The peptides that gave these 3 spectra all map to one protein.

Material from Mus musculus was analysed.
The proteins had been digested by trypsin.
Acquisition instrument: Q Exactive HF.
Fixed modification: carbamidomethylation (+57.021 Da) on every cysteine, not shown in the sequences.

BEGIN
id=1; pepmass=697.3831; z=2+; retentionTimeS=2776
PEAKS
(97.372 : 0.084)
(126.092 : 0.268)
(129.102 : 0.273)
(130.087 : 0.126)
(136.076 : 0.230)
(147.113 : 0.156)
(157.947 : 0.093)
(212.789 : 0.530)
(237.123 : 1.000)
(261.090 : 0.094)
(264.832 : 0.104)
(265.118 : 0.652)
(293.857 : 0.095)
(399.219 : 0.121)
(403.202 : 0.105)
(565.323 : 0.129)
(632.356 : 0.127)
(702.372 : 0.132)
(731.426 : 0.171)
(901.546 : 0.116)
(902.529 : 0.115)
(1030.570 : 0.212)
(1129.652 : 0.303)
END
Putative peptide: TYVEK[Acetyl]VDELKK - near certain, 99%
Annotated peaks: 237.123 = a2; 265.118 = b2; 1129.652 = y9; 129.102 = y1-H2O; 126.092 = imm(K(ac)-NH3); 136.076 = imm(Y); 1030.570 = y8; 731.426 = y6; 147.113 = y1; 565.323 = y9++; 632.356 = y5; 130.087 = y1-NH3; 901.546 = y7

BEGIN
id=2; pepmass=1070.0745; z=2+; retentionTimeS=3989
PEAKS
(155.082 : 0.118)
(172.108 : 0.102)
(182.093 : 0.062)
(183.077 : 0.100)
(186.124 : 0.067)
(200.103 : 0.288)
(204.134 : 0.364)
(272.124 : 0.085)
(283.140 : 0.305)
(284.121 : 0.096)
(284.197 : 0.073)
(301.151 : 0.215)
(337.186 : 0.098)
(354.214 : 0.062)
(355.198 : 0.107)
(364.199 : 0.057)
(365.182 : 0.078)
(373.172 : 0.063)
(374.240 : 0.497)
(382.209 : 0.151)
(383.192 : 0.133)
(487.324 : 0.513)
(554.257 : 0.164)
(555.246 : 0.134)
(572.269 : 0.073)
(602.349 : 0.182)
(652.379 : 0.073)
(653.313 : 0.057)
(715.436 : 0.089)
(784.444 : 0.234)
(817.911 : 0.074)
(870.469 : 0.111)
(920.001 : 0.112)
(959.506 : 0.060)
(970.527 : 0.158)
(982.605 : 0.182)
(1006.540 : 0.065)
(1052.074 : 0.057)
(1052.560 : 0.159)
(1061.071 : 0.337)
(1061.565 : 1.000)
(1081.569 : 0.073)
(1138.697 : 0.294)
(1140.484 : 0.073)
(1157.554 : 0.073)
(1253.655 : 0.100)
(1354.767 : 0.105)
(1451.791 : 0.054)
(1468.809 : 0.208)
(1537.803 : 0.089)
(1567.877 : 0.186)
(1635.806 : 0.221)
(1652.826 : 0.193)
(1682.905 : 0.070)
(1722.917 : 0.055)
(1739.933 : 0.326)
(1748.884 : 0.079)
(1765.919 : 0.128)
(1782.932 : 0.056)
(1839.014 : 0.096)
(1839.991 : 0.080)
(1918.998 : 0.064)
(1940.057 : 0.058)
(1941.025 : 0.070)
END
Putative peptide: QATVGDVNTDRPGLLDLK[Acetyl]GK - near certain, 99%
Annotated peaks: 1061.565 = precursor-NH3++; 487.324 = y4; 374.240 = y3; 204.134 = y2; 1061.071 = precursor-H2O++; 1739.933 = y16; 283.140 = b3-H2O; 1138.697 = y10; 200.103 = b2; 784.444 = y14++; 1635.806 = b16-NH3; 301.151 = b3; 1468.809 = y13; 1652.826 = b16; 1567.877 = y14; 602.349 = y5; 554.257 = b6-H2O; 970.527 = y18++; 382.209 = b4-H2O; 555.246 = b6-NH3; 383.192 = b4-NH3; 1765.919 = b17; 155.082 = internal PG; 920.001 = y17++; 870.469 = y16++; 1354.767 = y12; 172.108 = a2; 183.077 = b2-NH3; 1839.014 = y17; 284.121 = b3-NH3; 1537.803 = b15; 715.436 = y6; 272.124 = internal VGD; 1748.884 = b17-NH3; 817.911 = b16-H2O++; 572.269 = b6; 284.197 = internal LK[Acetyl]; 1157.554 = b11; 1682.905 = y15; 186.124 = y2-H2O; 1918.998 = b18-NH3; 373.172 = internal TVGD; 182.093 = b2-H2O; 959.506 = b18-H2O++; 1940.057 = y18; 1722.917 = y16-NH3; 1451.791 = y13-NH3

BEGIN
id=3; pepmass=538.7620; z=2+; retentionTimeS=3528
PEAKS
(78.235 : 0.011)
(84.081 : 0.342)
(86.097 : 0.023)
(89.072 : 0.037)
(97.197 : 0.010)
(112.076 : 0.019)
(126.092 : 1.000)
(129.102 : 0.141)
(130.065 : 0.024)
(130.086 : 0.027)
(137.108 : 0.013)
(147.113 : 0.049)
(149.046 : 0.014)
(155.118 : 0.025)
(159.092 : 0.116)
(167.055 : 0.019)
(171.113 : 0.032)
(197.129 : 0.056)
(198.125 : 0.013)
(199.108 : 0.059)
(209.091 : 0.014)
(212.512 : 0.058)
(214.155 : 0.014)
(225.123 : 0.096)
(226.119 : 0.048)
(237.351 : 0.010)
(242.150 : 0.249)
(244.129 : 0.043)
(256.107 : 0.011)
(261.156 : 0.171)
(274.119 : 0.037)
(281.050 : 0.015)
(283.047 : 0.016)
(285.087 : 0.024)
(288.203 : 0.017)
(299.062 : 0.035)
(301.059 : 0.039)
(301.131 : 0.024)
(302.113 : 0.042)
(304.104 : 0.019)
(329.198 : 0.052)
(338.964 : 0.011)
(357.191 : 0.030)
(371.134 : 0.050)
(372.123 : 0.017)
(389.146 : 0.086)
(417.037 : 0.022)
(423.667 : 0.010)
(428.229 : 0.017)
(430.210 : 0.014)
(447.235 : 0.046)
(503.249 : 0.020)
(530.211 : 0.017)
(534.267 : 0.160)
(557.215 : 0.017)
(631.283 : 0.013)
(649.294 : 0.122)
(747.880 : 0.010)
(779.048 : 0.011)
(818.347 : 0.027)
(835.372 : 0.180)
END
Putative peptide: AK[Acetyl]WDSWNK - near certain, 99%
Annotated peaks: 126.092 = imm(K(ac)-NH3); 84.081 = imm(K-NH3); 242.150 = b2; 835.372 = y6; 261.156 = y2; 534.267 = y4; 129.102 = y1-H2O; 649.294 = y5; 159.092 = imm(W); 225.123 = b2-NH3; 389.146 = internal WDS; 371.134 = internal WDS-H2O; 147.113 = y1; 447.235 = y3; 244.129 = y2-NH3; 130.086 = y1-NH3; 818.347 = y6-NH3; 428.229 = b3; 214.155 = a2; 430.210 = y3-NH3; 631.283 = y5-H2O

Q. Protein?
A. Acyl-CoA-binding protein (Dbi, P31786).

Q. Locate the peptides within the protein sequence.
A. QATVGDVNTDRPGLLDLKGK (34-53), AKWDSWNK (54-61), TYVEKVDELKK (73-83).

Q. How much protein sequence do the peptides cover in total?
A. 39 out of 87 residues (45%).